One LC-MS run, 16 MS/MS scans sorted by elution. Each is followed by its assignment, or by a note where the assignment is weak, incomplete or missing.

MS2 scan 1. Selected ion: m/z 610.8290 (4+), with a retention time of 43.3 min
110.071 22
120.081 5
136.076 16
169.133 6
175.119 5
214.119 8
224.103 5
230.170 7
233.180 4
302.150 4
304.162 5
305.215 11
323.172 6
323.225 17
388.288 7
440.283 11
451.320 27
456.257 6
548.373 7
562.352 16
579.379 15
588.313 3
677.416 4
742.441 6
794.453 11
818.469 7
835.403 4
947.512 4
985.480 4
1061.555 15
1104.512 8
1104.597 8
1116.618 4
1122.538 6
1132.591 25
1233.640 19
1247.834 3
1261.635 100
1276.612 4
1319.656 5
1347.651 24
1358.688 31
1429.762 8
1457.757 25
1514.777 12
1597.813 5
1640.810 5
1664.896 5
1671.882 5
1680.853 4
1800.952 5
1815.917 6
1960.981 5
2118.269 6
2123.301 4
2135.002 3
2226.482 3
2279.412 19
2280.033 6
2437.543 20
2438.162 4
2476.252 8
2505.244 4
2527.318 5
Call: [TMTpro]-LREDENAEPVGT[Dehydrated]TYQK[TMTpro]
Assignment confidence: 55%
Not ruled out: [TMTpro]-LREDENAEPVGTT[Dehydrated]YQK[TMTpro] (confidence 35%)
Localization is not certain.
Assigned peaks (best match):
136.076  imm Y
305.215  cleaved tag
451.320  y1
562.352  y2-NH3
579.379  y2
742.441  y3
818.469  b4
947.512  b5
1061.555  b6
1104.597  a7
1132.591  b7
1233.640  a8
1261.635  b8
1358.688  b9
1429.762  a10
1457.757  b10
1514.777  b11
1597.813  b12
1680.853  b13-H2O

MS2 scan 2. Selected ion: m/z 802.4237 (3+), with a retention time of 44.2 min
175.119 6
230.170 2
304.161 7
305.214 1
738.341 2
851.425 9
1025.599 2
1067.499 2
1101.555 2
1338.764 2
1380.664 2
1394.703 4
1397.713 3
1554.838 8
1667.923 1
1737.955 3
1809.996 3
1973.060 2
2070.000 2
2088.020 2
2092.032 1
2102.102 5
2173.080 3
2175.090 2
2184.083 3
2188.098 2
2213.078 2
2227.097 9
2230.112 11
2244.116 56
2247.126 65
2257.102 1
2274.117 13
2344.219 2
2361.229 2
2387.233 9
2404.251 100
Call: [TMTpro]-K[TMTpro]HEAIETDIAAYEER, carrying a sodium ion in place of a proton (+21.982 Da) at an undetermined site
Assignment confidence: 40%
Assigned peaks:
175.119  y1
304.161  y2
305.214  cleaved tag
738.341  y6
851.425  y7
1025.599  b3
1067.499  y9
1338.764  b6
1380.664  y12
1554.838  b8
1667.923  b9
1809.996  b11
1973.060  b12
2102.102  b13

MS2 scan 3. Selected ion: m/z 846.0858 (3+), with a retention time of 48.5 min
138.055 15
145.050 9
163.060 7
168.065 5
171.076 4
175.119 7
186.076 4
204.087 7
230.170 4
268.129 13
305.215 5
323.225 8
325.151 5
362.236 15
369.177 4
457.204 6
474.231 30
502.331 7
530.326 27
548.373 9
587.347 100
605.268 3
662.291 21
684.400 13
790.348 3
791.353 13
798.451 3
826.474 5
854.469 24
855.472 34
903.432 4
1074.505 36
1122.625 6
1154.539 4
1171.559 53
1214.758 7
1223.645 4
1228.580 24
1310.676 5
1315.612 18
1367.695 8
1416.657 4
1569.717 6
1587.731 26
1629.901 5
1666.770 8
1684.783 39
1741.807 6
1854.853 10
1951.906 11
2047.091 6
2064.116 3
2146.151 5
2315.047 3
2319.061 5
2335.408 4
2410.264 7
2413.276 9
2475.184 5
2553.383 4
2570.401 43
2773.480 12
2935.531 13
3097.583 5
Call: [TMTpro]-GPAGPP[Oxidation]GPP[Oxidation]GTSGPP[Oxidation]GLQGMP[Oxidation]GER
Assignment confidence: 25%
Not ruled out: [TMTpro]-GPAGPP[Oxidation]GP[Oxidation]PGTSGPP[Oxidation]GLQGMP[Oxidation]GER (confidence 5%)
Localization is not certain.
Assigned peaks (best match):
175.119  y1
268.129  int. GPP[Oxidation]
305.215  cleaved tag
325.151  int. GPP[Oxidation]G
362.236  b1
369.177  int. PP[Oxidation]GT
457.204  y4-NH3
474.231  y4
502.331  a3
530.326  b3
587.347  b4
605.268  y5
662.291  y6
684.400  b5
790.348  y7
826.474  a7
854.469  b7
903.432  y8

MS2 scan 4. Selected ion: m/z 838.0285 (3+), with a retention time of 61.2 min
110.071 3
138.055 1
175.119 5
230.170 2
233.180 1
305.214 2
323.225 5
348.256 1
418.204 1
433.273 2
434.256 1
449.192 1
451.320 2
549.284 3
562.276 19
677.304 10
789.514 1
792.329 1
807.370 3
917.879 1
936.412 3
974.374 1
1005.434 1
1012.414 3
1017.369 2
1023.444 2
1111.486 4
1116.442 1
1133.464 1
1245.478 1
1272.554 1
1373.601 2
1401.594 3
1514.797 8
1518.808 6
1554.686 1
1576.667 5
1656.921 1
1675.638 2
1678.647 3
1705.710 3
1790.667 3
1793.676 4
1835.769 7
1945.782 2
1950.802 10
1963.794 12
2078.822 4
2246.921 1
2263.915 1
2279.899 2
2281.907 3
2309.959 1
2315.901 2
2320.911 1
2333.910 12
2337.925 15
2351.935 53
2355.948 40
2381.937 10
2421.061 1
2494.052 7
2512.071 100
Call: no confident match

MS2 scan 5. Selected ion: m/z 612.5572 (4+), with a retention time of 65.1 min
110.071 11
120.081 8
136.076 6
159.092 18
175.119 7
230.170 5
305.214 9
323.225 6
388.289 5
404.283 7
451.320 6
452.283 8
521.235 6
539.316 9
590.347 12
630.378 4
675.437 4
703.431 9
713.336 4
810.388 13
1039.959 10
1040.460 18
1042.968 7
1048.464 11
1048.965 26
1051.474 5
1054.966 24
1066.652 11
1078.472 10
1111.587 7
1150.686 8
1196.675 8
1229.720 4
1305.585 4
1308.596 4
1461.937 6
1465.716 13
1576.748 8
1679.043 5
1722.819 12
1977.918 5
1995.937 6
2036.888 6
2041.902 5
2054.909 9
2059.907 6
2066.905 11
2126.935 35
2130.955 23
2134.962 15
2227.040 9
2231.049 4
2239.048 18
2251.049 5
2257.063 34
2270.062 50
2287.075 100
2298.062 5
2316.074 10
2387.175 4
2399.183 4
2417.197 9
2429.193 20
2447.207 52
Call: [TMTpro]-FSWGAEGQK[TMTpro]PGFGYGGR, carrying a calcium ion in place of two protons (+37.947 Da) at an undetermined site
Assignment confidence: 40%
Assigned peaks:
120.081  imm F
136.076  imm Y
159.092  imm W
175.119  y1
305.214  cleaved tag
452.283  b1
539.316  b2
713.336  y7
810.388  y8
1576.748  y12-H2O
1722.819  y14
1977.918  y16-H2O
1995.937  y16
2447.207  precursor

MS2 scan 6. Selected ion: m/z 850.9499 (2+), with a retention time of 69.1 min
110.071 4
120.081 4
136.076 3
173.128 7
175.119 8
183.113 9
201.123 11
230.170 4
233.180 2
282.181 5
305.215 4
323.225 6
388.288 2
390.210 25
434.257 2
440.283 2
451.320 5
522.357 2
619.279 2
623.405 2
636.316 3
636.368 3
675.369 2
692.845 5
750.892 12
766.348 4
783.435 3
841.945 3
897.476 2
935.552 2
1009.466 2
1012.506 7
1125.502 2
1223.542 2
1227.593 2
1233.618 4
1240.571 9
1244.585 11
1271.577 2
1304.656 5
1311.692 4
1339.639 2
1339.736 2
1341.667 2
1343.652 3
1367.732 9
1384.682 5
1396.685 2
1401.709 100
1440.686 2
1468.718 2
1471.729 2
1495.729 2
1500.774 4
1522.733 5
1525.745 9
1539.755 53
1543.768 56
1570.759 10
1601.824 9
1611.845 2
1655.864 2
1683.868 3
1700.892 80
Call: [TMTpro]-VTVPAYFNDSQR
Assignment confidence: 40%
Assigned peaks:
120.081  imm F
136.076  imm Y
175.119  y1
305.215  cleaved tag
390.210  y3
619.279  y5
766.348  y6
841.945  precursor-H2O²⁺
935.552  b6
1311.692  b9
1700.892  precursor

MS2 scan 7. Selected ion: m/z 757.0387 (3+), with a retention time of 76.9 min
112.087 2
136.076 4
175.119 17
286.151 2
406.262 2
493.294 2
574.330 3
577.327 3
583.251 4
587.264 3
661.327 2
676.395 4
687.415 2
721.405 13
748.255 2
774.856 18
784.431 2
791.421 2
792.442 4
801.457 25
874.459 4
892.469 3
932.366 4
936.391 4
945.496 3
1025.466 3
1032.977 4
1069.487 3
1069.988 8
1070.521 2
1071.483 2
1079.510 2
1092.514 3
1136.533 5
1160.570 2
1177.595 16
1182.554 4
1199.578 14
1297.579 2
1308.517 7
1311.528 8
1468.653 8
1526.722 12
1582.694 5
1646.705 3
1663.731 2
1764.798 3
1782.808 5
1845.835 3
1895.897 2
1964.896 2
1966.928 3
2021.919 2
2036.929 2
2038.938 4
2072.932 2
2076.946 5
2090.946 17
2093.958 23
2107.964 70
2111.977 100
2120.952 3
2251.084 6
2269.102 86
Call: [TMTpro]-TSIDAYDNFDNISLAQR + a sodium ion in place of a proton (+21.982 Da) (site open)
Assignment confidence: 90%
Assigned peaks:
112.087  imm R-NH3
136.076  imm Y
175.119  y1
286.151  y2-NH3
406.262  b1
493.294  b2
574.330  y5
687.415  y6
721.405  b4
774.856  y13²⁺
784.431  y7-NH3
792.442  b5
801.457  y7
1092.514  b7
1160.570  y10-NH3
1177.595  y10
1297.579  y11-NH3
1468.653  b10
1582.694  b11
1646.705  y14-NH3
1663.731  y14
1764.798  b13-H2O
1782.808  b13
1845.835  y16-H2O
1895.897  b14
1966.928  b15
2269.102  precursor

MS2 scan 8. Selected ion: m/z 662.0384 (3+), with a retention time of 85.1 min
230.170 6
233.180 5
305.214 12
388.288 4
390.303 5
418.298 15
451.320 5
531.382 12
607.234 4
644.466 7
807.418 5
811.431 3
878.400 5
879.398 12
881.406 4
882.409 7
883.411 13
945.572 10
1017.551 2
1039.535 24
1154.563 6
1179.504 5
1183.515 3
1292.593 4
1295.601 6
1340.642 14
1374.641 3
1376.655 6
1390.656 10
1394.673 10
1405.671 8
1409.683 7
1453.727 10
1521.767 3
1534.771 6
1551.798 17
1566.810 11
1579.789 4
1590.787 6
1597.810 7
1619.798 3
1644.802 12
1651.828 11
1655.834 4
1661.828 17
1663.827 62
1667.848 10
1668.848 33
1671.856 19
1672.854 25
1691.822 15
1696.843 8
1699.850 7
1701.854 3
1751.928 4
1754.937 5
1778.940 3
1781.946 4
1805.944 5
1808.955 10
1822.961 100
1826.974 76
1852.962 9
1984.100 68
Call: [TMTpro]-LIIWDSYTTNK[TMTpro] with a sodium ion in place of a proton (+21.982 Da); the site is not settled
Assignment confidence: 40%
Assigned peaks:
305.214  cleaved tag
390.303  a1
418.298  b1
451.320  y1
531.382  b2
644.466  b3
1017.551  y6
1154.563  y7
1340.642  y8
1453.727  y9
1566.810  y10
1984.100  precursor

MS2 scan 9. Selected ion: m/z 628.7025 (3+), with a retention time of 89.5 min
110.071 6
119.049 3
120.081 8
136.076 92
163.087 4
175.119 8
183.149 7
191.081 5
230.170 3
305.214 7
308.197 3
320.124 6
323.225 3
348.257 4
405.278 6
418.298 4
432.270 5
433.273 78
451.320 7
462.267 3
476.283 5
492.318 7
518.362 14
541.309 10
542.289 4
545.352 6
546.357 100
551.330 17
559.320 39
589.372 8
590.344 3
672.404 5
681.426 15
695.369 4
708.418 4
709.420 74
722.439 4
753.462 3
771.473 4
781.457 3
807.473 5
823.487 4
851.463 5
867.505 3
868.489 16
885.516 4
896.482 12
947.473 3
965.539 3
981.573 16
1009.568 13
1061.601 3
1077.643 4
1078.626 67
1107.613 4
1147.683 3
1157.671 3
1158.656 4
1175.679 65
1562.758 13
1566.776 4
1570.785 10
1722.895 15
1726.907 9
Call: [TMTpro]-QIYPPIN[Ammonia-loss]VLPSLSR
Assignment confidence: 75%
Assigned peaks:
136.076  imm Y
175.119  y1
305.214  cleaved tag
308.197  int. PPI
405.278  a1
433.273  b1
462.267  y4
518.362  a2
541.309  y5-H2O
542.289  y5-NH3
546.357  b2
559.320  y5
672.404  y6
681.426  a3
709.420  b3
753.462  y7-H2O
771.473  y7
851.463  y8-NH3
868.489  y8
885.516  b5-H2O
981.573  y9
1061.601  y10-NH3
1078.626  y10
1157.671  y11-H2O
1158.656  y11-NH3
1175.679  y11

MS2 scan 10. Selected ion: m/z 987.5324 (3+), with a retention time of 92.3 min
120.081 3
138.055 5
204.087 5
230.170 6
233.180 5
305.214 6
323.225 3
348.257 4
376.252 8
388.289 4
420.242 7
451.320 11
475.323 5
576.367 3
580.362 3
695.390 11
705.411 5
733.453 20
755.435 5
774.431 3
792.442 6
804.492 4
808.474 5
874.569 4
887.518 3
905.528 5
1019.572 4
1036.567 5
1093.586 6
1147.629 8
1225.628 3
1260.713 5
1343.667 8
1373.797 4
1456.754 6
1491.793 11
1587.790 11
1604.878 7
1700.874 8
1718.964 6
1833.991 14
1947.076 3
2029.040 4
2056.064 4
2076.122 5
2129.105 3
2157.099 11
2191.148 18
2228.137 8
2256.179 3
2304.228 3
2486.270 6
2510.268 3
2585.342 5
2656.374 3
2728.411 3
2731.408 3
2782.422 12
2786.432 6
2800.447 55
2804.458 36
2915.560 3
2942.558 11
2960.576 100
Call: no confident match

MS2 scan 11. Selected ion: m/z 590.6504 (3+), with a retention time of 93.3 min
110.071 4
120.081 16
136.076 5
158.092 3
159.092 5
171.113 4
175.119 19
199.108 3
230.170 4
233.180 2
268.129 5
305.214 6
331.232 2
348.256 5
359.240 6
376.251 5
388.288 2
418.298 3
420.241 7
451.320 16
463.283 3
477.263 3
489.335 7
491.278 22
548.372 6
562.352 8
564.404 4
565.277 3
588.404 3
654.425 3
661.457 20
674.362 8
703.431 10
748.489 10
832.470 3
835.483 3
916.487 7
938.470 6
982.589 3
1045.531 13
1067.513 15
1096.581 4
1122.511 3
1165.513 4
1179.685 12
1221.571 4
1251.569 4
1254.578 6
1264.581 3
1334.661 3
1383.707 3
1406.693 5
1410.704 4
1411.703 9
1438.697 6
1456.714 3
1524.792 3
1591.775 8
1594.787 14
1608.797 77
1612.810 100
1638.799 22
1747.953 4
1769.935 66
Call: [TMTpro]-ALVDELEWEIAR with a sodium ion in place of a proton (+21.982 Da) (unlocalised)
Assignment confidence: 90%
Assigned peaks:
158.092  y1-NH3
159.092  imm W
175.119  y1
305.214  cleaved tag
348.256  a1
359.240  y3
376.251  b1
489.335  b2
588.404  b3
674.362  y5
703.431  b4
916.487  y7
1067.513  y8
1096.581  b7
1165.513  y9-NH3
1264.581  y10-NH3
1383.707  a9
1411.703  b9
1524.792  b10
1769.935  precursor

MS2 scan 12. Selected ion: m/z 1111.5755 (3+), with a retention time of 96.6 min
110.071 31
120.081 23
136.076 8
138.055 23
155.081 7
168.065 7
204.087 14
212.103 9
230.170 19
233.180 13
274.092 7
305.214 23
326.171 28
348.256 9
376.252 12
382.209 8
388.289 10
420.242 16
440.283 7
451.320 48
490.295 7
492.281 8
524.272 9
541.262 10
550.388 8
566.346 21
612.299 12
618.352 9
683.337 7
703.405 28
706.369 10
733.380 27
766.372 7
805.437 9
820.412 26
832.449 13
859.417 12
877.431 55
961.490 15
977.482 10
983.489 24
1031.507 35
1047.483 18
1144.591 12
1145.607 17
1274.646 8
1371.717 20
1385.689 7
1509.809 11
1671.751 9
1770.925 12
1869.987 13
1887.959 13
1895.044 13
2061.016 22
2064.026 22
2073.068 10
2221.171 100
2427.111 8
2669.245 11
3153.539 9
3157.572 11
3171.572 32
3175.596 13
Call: [TMTpro]-DATNVGDEGGFAPNILENSEALELVK[TMTpro], carrying a sodium ion in place of a proton (+21.982 Da) at an undetermined site
Assignment confidence: 40%
Assigned peaks:
120.081  imm F
305.214  cleaved tag
420.242  b1
451.320  y1
550.388  y2
706.369  b4
805.437  b5
977.482  b7
1895.044  y14

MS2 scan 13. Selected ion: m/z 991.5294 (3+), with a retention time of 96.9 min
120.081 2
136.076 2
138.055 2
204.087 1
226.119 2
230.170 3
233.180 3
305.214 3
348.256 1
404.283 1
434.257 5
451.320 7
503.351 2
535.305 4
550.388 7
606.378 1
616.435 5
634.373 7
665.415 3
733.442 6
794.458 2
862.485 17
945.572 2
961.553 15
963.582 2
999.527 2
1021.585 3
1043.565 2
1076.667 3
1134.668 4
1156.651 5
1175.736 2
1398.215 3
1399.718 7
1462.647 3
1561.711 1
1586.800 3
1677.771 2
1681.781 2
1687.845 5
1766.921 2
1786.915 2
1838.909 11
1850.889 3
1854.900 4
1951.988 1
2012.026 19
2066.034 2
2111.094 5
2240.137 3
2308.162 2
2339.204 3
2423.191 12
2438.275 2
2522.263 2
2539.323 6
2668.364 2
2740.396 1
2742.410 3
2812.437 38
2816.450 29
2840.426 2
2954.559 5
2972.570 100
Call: [TMTpro]-ETVVEVPQVTWEDIGGLEDVK[TMTpro], carrying a sodium ion in place of a proton (+21.982 Da) at an undetermined site
Assignment confidence: 90%
Assigned peaks:
305.214  cleaved tag
434.257  b1
451.320  y1
535.305  b2
550.388  y2
606.378  a3
634.373  b3
665.415  y3
733.442  b4
794.458  y4
862.485  b5
961.553  b6
1021.585  y7
1134.668  y8
1586.800  y11
1687.845  y12
1786.915  y13
1838.909  b13
1951.988  b14
2012.026  y15
2066.034  b16
2111.094  y16
2240.137  y17
2308.162  b18
2339.204  y18
2423.191  b19
2438.275  y19
2522.263  b20
2539.323  y20
2972.570  precursor

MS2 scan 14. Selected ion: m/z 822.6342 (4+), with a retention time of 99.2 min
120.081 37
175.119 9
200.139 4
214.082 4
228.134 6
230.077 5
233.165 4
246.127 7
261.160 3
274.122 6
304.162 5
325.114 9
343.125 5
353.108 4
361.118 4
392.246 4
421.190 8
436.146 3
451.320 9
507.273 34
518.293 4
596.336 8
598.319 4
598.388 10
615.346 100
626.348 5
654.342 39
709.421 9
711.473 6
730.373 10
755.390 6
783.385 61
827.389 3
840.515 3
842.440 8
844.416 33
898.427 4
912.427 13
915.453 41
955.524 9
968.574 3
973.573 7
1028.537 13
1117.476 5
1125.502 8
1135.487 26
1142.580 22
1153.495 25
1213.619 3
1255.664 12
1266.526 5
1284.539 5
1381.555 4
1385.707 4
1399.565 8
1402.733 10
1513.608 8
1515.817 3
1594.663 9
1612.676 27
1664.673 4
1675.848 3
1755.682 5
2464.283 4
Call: [TMTpro]-SDFEEN[Ammonia-loss]GSMDNVC[Carbamidomethyl]LFLNLANDPTIER
Assignment confidence: 70%
Assigned peaks:
120.081  imm F
175.119  y1
200.139  int. LN-CO
228.134  int. LN
230.077  int. DN
233.165  int. LF-CO
246.127  int. C[Carbamidomethyl]L-CO
261.160  int. LF
274.122  int. C[Carbamidomethyl]L
304.162  y2
361.118  int. MDN
392.246  b1
421.190  int. C[Carbamidomethyl]LF
507.273  b2
518.293  y4
598.319  y5-NH3
615.346  y5
626.348  a3
654.342  b3
730.373  y6
755.390  a4
783.385  b4
827.389  y7-NH3
844.416  y7
898.427  y8-NH3
912.427  b5
915.453  y8
1028.537  y9
1125.502  a8
1135.487  b8-H2O
1142.580  y10
1153.495  b8
1255.664  y11
1266.526  b9-H2O
1284.539  b9
1381.555  b10-H2O
1385.707  y12-NH3
1399.565  b10
1402.733  y12
1513.608  b11
1515.817  y13
1594.663  b12-H2O
1612.676  b12
1675.848  y14
1755.682  b13-NH3

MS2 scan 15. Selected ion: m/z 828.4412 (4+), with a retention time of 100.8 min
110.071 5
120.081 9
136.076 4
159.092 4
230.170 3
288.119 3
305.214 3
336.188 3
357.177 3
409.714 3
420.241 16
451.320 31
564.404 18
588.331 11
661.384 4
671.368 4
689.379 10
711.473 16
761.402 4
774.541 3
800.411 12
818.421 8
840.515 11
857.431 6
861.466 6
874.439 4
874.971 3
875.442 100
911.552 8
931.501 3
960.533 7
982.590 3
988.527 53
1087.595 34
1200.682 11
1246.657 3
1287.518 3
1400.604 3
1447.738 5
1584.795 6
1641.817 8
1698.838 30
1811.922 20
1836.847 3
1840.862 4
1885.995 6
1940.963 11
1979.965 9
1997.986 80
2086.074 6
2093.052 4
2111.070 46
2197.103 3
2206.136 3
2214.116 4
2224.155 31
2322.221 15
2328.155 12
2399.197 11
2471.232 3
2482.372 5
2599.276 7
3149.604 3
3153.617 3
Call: [TMTpro]-DPATEGIVLIGEIGGHAEENAAEFLK[TMTpro] and a sodium ion in place of a proton (+21.982 Da), position not fixed by the fragments
Assignment confidence: 90%
Assigned peaks:
110.071  imm H
120.081  imm F
288.119  int. TEG
305.214  cleaved tag
357.177  int. GEIG
420.241  b1
451.320  y1
564.404  y2
588.331  b3
661.384  a4
671.368  b4-H2O
689.379  b4
711.473  y3
800.411  b5-H2O
818.421  b5
840.515  y4
857.431  b6-H2O
875.442  b6
911.552  y5
960.533  a7
982.590  y6
988.527  b7
1087.595  b8
1200.682  b9
1447.738  y10
1584.795  y11
1641.817  y12
1698.838  y13
1811.922  y14
1940.963  y15
1979.965  y16-H2O
1997.986  y16
2086.074  b18
2093.052  y17-H2O
2111.070  y17
2197.103  b19-H2O
2206.136  y18-H2O
2224.155  y18
2471.232  b22

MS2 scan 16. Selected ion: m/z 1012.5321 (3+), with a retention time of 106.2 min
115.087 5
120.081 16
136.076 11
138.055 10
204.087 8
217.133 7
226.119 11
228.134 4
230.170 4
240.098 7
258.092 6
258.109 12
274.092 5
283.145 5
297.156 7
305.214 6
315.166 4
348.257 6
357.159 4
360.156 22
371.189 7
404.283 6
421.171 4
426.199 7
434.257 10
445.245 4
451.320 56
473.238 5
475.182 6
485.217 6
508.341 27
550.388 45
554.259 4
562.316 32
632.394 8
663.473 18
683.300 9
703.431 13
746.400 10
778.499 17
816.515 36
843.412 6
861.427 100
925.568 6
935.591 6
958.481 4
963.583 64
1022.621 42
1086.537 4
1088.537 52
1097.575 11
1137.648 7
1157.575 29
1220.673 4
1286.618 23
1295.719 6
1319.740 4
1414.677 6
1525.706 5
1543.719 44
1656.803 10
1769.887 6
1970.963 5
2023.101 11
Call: [TMTpro]-VLDALFPC[Carbamidomethyl]VQGGTTAIPGAFGC[Trioxidation]GK[TMTpro]
Assignment confidence: 35%
Assigned peaks:
120.081  imm F
226.119  int. PGA
305.214  cleaved tag
357.159  int. PC[Carbamidomethyl]V
404.283  b1
451.320  y1
485.217  int. PC[Carbamidomethyl]VQ
508.341  y2
632.394  b3
703.431  b4
816.515  b5
935.591  a6
963.583  b6
1088.537  y8
1220.673  b8
1319.740  b9

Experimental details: The sample material stems from Rattus norvegicus. The protein sample was treated with trypsin for digestion. The data come from Q Exactive HF.